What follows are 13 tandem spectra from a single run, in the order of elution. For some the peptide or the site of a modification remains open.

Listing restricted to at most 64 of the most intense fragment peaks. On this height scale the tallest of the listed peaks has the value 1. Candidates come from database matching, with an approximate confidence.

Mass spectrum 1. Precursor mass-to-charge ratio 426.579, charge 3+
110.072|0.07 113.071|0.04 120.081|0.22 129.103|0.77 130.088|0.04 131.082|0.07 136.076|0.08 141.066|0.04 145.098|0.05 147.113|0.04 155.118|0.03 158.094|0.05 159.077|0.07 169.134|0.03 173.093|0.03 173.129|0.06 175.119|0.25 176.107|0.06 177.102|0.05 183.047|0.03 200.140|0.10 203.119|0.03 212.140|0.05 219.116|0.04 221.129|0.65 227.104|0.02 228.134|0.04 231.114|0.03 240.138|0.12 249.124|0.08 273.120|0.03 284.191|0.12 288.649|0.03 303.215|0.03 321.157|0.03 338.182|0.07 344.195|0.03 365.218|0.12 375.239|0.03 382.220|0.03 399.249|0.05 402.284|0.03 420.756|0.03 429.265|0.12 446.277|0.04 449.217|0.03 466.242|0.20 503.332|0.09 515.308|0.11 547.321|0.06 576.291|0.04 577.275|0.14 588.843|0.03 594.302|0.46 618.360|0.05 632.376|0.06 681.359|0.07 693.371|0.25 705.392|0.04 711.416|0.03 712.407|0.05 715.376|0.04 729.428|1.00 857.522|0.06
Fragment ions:
175.119,y1 +R
303.215,y2 +K
402.284,y3 +V
632.376,y5 +E(me)S
729.428,y6 +P
365.218,y6++
857.522,y7 +K
429.265,y7++
515.308,y9++ +TA
588.843,y10++ +F
249.124,b2 +TF
158.094,y1-NH3
711.416,y6-H2O
712.407,y6-NH3
420.756,y7-NH3++
231.114,b2-H2O
221.129,a2
145.098,int TA-CO
173.093,int TA
200.140,int AK
120.081,imm(F)
Proposed sequence: TFTAKPE(me)SVKR, probability 45%; or TFTAKPESVK(me)R, probability 5%
The peaks do not settle the modification site.

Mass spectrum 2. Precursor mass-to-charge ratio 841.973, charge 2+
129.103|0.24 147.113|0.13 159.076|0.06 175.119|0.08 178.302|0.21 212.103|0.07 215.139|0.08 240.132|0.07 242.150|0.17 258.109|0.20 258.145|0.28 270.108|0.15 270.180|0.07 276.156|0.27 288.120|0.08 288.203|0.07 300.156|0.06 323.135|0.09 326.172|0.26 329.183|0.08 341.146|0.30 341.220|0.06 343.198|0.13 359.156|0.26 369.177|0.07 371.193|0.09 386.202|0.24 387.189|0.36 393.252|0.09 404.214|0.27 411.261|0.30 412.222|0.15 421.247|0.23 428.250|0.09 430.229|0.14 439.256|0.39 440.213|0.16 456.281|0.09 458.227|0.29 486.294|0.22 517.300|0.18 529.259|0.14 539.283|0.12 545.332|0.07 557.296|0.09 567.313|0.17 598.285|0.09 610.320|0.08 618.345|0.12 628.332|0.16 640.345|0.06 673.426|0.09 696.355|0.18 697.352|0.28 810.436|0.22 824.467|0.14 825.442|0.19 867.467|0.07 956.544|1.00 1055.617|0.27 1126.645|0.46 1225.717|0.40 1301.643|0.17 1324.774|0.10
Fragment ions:
147.113,y1 +K
517.300,y5
956.544,y9
1055.617,y10 +V
1126.645,y11 +A
1225.717,y12 +V
1324.774,y13 +V
288.120,b3 +EAS
359.156,b4 +A
458.227,b5 +V
557.296,b6 +V
628.332,b7 +A
129.103,y1-H2O
428.250,y4-H2O
421.247,y8-H2O++
270.108,b3-H2O
341.146,b4-H2O
440.213,b5-H2O
539.283,b6-H2O
610.320,b7-H2O
430.229,a5
159.076,int AS
258.109,int ADA
258.145,int SAV
270.180,int AVV
300.156,int DAL
329.183,int ASAV
341.220,int AVVA
343.198,int AE(me)K
371.193,int ADAL
386.202,int KADA
Proposed sequence: EASAVVAVPAE(me)KADALK, probability 55%; or EASAVVAVPAEK(me)ADALK, probability 30%
The peaks do not settle the modification site.

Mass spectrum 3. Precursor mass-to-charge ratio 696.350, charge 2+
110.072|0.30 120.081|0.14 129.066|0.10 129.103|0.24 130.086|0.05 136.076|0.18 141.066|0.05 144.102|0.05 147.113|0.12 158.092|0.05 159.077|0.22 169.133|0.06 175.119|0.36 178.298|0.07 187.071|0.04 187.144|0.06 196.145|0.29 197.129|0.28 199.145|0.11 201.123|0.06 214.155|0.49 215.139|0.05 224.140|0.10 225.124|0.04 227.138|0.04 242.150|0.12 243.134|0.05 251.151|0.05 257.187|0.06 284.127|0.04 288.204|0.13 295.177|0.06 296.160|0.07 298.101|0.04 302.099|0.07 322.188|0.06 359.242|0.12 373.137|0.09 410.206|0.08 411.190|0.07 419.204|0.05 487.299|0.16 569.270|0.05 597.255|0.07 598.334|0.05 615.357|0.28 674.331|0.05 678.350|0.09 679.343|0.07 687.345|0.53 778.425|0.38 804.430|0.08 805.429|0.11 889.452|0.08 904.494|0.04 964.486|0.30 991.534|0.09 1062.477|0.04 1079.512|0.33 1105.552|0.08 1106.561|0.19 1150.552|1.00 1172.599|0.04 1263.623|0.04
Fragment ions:
175.119,y1 +R
288.204,y2 +L
359.242,y3 +A
487.299,y4 +Q
615.357,y5 +Q
778.425,y6 +Y
964.486,y7 +E(cam)
1079.512,y8 +D
1150.552,y9 +A
242.150,b2 +QI
158.092,y1-NH3
598.334,y5-NH3
1062.477,y8-NH3
224.140,b2-H2O
225.124,b2-NH3
295.177,b3-H2O
296.160,b3-NH3
410.206,b4-H2O
411.190,b4-NH3
597.255,b5-NH3
214.155,a2
687.345,parent-H2O++
159.077,int AD-CO
187.071,int AD
302.099,int DE(cam)
373.137,int ADE(cam)
136.076,imm(Y)
Proposed sequence: QIADE(cam)YQQALR, probability 75%

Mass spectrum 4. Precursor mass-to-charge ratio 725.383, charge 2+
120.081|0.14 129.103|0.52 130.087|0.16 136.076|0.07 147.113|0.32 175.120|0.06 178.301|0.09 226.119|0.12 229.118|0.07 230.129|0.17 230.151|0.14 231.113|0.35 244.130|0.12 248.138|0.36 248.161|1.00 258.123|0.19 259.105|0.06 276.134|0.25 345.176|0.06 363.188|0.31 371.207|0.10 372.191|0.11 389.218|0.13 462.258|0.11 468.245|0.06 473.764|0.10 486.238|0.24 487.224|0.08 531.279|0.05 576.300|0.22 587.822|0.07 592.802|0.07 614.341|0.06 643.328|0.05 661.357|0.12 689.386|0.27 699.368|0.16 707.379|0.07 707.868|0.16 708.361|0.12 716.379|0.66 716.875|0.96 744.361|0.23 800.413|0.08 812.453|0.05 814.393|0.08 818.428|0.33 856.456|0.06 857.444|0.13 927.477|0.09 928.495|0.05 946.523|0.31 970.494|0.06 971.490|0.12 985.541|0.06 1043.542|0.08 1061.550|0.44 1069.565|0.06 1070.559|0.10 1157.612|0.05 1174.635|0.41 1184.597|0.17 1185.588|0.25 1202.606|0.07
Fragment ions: no assignments
Proposed sequence: unidentified

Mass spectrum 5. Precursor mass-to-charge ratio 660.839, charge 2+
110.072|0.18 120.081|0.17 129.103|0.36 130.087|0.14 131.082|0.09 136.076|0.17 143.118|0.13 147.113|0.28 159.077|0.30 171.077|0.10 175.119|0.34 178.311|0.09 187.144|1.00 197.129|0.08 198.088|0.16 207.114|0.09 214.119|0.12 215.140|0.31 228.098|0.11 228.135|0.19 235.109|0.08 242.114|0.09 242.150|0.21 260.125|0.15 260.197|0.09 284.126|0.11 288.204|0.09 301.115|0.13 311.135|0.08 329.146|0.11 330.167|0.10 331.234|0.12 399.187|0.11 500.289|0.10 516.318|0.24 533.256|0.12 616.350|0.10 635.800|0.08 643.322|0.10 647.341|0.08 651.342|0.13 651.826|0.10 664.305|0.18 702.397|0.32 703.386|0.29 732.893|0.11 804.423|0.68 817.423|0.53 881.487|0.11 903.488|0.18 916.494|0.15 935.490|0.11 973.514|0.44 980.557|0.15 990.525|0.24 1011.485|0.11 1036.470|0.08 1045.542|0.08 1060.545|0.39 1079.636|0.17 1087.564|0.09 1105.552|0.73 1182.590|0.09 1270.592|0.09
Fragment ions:
147.113,y1 +K
260.197,y2 +I
331.234,y3 +A
516.318,y5 +GQ
702.397,y6 +W
817.423,y7 +D
916.494,y8 +V
973.514,y9 +G
1060.545,y10 +S
159.077,b2 +TG
260.125,b3 +T
129.103,y1-H2O
130.087,y1-NH3
242.114,b3-H2O
329.146,b4-H2O
131.082,a2
651.826,parent-NH3++
Proposed sequence: TGTSGVDWGQAIK picked at isotope +1, probability 99%

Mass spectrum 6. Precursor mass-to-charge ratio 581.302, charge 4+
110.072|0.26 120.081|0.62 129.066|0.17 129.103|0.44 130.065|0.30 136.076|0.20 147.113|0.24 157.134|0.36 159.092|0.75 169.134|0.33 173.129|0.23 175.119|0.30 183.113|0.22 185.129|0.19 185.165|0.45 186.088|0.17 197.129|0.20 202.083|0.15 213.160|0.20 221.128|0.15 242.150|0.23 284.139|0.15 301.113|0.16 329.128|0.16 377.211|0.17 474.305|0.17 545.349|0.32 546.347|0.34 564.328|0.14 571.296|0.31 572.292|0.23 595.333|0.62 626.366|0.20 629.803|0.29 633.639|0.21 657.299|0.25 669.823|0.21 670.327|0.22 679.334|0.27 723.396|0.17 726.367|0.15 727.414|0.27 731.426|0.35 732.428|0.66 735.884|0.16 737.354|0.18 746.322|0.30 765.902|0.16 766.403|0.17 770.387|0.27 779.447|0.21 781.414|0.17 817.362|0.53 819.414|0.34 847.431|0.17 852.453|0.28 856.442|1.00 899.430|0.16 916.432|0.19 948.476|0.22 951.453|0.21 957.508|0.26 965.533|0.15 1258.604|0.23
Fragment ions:
147.113,y1 +K
626.366,y6
727.414,y7 +T
856.442,y8 +E
957.508,y9 +T
572.292,y11++ +GE
1258.604,y12 +N(deam)
629.803,y12++
679.334,y13++ +V
735.884,y14++ +L
595.333,b6
781.414,b7 +W
852.453,b8 +A
965.533,b9 +L
129.103,y1-H2O
670.327,y13-H2O++
110.072,imm(H)
159.092,imm(W)
Proposed sequence: GRAPVNWALVN(deam)GETETGATLHK, probability 98%

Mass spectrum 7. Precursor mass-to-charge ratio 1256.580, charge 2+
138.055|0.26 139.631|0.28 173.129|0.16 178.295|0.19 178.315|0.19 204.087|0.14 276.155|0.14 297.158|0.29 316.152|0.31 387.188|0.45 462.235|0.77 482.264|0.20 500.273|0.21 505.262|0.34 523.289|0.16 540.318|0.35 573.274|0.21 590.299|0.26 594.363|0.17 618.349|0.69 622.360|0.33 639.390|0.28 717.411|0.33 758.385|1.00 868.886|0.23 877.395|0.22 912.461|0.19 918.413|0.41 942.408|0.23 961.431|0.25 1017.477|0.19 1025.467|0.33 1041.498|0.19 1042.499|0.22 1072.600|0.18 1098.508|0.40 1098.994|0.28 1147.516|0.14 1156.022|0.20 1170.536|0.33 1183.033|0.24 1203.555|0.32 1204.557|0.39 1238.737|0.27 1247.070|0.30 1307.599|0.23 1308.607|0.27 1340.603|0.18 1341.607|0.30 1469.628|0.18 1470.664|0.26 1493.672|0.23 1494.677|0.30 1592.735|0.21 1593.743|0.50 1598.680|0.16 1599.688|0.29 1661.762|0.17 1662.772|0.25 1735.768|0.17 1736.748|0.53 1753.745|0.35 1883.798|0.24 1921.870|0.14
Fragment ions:
276.155,y2 +EK
462.235,y3 +W
590.299,y4 +Q
758.385,y6 +PA
918.413,y7 +C(cam)
1017.477,y8 +V
1203.555,y10 +GE
1340.603,y11 +H
1469.628,y12 +Q(deam)
1598.680,y13 +E
1735.768,y14 +H
316.152,b3 +TVD
387.188,b4 +A
500.273,b5 +L
912.461,b8 +QFH
1041.498,b9 +E
1170.536,b10 +Q(deam)
1307.599,b11 +H
1493.672,b13 +GE
1592.735,b14 +V
573.274,y4-NH3
482.264,b5-H2O
173.129,a2
1247.070,parent-NH3++
297.158,int PAQ
1042.499,b9 iso1
1204.557,y10 iso1
1308.607,b11 iso1
1341.607,y11 iso1
1494.677,b13 iso1
1593.743,b14 iso1
1599.688,y13 iso1
Proposed sequence: TVDALQFHEQ(deam)HGEVC(cam)PAQWEK picked at isotope +2, probability 90%

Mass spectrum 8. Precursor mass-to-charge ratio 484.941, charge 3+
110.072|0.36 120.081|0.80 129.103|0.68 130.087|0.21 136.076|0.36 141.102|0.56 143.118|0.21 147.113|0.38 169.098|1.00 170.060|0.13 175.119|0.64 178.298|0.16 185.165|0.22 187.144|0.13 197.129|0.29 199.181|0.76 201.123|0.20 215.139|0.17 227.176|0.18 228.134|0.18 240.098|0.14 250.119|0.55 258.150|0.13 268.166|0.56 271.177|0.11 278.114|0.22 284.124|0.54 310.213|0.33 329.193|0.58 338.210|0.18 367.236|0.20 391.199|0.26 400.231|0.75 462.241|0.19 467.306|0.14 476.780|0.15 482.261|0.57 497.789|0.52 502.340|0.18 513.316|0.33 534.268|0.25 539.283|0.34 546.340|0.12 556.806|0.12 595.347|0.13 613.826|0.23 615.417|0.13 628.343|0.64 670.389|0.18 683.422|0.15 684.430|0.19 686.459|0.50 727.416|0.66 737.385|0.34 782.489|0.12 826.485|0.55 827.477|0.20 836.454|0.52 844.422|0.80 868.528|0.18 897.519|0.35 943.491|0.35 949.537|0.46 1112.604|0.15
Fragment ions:
147.113,y1 +K
737.385,y5
836.454,y6 +V
949.537,y7 +L
1112.604,y8 +Y
556.806,y8++
613.826,y9++ +N
227.176,b2 +LI
129.103,y1-H2O
130.087,y1-NH3
199.181,a2
391.199,int INY
120.081,imm(F)
136.076,imm(Y)
Proposed sequence: LINYLVEE(cam)FKK, probability 25%; or LINYLVE(cam)EFKK, probability 25%; or LINYLVEEFK(cam)K, probability 20%
The peaks do not settle the modification site.

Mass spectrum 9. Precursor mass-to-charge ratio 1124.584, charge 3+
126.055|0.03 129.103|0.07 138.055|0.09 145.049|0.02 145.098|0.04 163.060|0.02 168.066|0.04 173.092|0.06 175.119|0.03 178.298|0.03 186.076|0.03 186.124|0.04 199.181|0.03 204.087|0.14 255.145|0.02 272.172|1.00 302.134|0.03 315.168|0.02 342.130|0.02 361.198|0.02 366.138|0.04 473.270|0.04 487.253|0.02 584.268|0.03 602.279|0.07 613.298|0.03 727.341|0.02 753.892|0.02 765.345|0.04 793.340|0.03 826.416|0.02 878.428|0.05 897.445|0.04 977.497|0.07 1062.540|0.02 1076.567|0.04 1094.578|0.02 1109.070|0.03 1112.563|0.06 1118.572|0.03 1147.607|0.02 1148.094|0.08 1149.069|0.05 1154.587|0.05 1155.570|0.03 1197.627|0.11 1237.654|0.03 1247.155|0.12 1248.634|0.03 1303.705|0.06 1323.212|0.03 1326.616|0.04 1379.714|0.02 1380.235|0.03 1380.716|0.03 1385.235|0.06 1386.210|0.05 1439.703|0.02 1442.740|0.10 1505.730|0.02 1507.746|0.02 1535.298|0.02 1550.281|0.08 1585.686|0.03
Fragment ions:
175.119,y1 +R
272.172,y2 +P
613.298,y5 +PED
727.341,y6 +N
826.416,y7 +V
897.445,y8 +A
1154.587,y11 +TGV
1326.616,y13 +GD
1439.703,y14 +L
1112.563,y21++
1148.094,y22++ +A
1197.627,y23++ +V
1247.155,y24++ +V
1303.705,y25++ +L
1385.235,y26++ +Y
1442.740,y27++ +D
1535.298,y29++ +GK
173.092,b2 +TA
302.134,b3 +E
487.253,b5 +GK
602.279,b6 +D
765.345,b7 +Y
878.428,b8 +L
977.497,b9 +V
1076.567,b10 +V
1147.607,b11 +A
1248.634,b12 +T
1109.070,b21++
1237.654,b24++ +TGV
1379.714,b27++ +AVN
1550.281,b30++ +PED
255.145,y2-NH3
584.268,b6-H2O
145.098,a2
1118.572,parent-NH3+++
186.124,int GK
315.168,int EGK
342.130,int PED
Proposed sequence: TAEGKDYLVVATTRPETVLGDTGVAVNPEDPR picked at isotope +1, probability 99%

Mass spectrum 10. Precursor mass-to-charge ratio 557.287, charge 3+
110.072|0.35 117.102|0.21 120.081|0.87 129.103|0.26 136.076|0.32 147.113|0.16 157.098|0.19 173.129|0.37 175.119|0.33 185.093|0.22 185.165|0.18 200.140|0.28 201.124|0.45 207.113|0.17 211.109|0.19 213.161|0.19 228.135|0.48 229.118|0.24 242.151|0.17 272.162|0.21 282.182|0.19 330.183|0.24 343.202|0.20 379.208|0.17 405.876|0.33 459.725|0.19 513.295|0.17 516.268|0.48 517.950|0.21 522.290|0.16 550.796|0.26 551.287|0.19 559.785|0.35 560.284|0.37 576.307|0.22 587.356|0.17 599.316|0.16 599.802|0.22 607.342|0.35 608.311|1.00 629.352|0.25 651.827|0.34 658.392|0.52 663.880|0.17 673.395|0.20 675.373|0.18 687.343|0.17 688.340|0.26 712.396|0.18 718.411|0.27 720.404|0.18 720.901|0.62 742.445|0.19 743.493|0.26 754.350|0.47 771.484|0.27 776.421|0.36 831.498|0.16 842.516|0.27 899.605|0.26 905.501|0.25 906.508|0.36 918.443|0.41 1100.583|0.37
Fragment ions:
551.287,y4
918.443,b8
459.725,b8++
516.268,b9++ +L
559.785,b10++ +S
599.316,y10-H2O++
185.093,b2-H2O
110.072,imm(H)
136.076,imm(Y)
560.284,b10++ iso1
Proposed sequence: TTNHHDIVLSYLQQ picked at isotope +1, probability 30%

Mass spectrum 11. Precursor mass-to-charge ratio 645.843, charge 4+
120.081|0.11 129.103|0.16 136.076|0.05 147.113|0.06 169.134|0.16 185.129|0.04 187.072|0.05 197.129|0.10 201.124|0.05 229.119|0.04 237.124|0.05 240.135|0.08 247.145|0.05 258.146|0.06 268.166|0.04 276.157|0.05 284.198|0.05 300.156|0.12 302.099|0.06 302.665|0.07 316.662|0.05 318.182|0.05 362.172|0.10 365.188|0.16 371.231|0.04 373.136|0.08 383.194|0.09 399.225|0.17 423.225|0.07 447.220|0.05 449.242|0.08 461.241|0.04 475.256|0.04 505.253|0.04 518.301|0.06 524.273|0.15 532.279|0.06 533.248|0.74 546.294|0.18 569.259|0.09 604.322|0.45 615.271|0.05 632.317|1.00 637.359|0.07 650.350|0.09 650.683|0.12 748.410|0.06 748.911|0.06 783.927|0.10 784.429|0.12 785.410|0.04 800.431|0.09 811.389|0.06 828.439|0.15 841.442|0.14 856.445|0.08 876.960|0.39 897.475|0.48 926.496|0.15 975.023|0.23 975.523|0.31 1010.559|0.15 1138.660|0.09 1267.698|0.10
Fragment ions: no assignments
Proposed sequence: unassigned

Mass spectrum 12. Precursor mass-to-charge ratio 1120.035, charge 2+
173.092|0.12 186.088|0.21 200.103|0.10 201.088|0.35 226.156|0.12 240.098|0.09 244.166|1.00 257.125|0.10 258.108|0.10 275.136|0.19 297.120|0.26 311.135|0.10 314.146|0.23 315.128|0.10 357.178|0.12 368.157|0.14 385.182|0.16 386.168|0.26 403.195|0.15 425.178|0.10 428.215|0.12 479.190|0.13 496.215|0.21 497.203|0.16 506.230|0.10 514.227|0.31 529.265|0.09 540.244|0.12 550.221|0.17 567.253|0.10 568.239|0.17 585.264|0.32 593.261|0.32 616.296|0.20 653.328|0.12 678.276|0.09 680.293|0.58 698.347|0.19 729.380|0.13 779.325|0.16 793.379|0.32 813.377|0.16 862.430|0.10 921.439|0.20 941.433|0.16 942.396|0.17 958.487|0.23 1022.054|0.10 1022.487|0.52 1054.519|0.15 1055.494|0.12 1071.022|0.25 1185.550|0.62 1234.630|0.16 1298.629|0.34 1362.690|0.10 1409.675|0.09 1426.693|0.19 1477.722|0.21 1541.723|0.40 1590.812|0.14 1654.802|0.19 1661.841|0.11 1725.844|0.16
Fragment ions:
244.166,y2 +PK
593.261,y5 +AM(diox)D
680.293,y6 +S
793.379,y7 +L
921.439,y8 +Q
1022.487,y9 +T
1185.550,y10 +Y
1298.629,y11 +L
1426.693,y12 +Q
1541.723,y13 +D
1654.802,y14 +L
1725.844,y15 +A
201.088,b2 +AE
258.108,b3 +G
386.168,b4 +Q
514.227,b5 +Q
585.264,b6 +A
698.347,b7 +L
813.377,b8 +D
941.433,b9 +Q
1054.519,b10 +L
226.156,y2-H2O
1409.675,y12-NH3
240.098,b3-H2O
368.157,b4-H2O
496.215,b5-H2O
497.203,b5-NH3
567.253,b6-H2O
568.239,b6-NH3
173.092,a2
186.088,int GQ
200.103,int QA
257.125,int QQ
297.120,int EGQ-H2O
314.146,int GQQ
315.128,int EGQ
357.178,int LDQ
385.182,int GQQA
428.215,int QALD
Proposed sequence: AEGQQALDQLYTQLSAM(diox)DPK, probability 85%

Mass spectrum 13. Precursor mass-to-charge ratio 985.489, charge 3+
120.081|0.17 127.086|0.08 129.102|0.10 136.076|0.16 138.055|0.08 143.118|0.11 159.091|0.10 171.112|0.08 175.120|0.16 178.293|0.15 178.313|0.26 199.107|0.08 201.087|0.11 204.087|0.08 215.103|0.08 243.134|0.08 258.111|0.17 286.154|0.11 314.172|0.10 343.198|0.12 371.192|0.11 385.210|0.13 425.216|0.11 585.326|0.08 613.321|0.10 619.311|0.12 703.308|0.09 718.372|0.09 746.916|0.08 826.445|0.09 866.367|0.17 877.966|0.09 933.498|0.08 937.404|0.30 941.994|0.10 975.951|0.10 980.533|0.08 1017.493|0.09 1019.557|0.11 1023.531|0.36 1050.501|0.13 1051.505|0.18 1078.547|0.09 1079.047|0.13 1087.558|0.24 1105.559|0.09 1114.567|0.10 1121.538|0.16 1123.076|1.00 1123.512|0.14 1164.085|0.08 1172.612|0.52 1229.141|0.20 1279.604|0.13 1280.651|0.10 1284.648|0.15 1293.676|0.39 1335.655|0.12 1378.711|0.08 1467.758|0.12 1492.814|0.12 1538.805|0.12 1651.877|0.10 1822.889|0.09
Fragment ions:
175.120,y1 +R
1467.758,y13
1538.805,y14 +A
1651.877,y15 +I
826.445,y15++
933.498,y17++ +TI
1284.648,y23++
286.154,b2 +VW
159.091,imm(W)
Proposed sequence: VWTD(cam)EESGQTIIAGMGELHLDILVDR, probability 20%; or VWTDE(cam)ESGQTIIAGMGELHLDILVDR, probability 10%; or VWTDEE(cam)SGQTIIAGMGELHLDILVDR, probability 10%
The peaks do not settle the modification site.

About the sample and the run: For digestion, trypsin was used. Setup: Orbitrap Fusion Lumos, HCD.